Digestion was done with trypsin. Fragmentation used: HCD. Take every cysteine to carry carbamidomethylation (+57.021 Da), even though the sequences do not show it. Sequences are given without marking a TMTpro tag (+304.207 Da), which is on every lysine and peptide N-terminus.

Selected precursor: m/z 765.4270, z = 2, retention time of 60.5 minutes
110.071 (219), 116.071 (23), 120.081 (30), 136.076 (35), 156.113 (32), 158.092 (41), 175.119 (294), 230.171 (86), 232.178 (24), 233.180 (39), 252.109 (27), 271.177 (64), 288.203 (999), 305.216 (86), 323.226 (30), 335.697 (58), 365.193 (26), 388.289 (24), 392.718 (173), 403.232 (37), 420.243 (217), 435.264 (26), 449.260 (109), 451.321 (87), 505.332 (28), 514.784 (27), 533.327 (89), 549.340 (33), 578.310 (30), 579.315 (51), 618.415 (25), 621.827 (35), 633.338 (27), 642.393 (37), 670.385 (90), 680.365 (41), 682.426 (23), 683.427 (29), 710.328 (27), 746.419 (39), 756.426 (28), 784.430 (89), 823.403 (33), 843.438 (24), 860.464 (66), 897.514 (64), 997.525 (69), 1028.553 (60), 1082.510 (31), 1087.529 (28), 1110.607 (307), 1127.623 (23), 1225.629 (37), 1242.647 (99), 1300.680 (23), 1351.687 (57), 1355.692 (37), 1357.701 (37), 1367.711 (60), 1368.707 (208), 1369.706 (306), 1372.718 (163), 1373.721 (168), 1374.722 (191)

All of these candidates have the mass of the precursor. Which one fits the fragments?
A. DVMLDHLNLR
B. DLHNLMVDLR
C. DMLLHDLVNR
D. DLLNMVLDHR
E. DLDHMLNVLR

DLHNLMVDLR, labeled B.

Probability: 0.99
Peak identities: 175.119 (y1) | 288.203 (y2) | 403.232 (y3) | 633.338 (y5) | 746.419 (y6) | 860.464 (y7) | 997.525 (y8) | 1110.607 (y9) | 420.243 (b1) | 533.327 (b2) | 670.385 (b3) | 784.430 (b4) | 897.514 (b5) | 449.260 (b5^2) | 1028.553 (b6) | 514.784 (b6^2) | 1127.623 (b7) | 1242.647 (b8) | 621.827 (b8^2) | 158.092 (y1-17) | 271.177 (y2-17) | 843.438 (y7-17) | 1225.629 (b8-17) | 505.332 (a2) | 642.393 (a3) | 756.426 (precursor-18^2) | 252.109 (internal HN) | 365.193 (internal LHN) | 110.071 (Imm-H) | 305.216 (cleaved tag)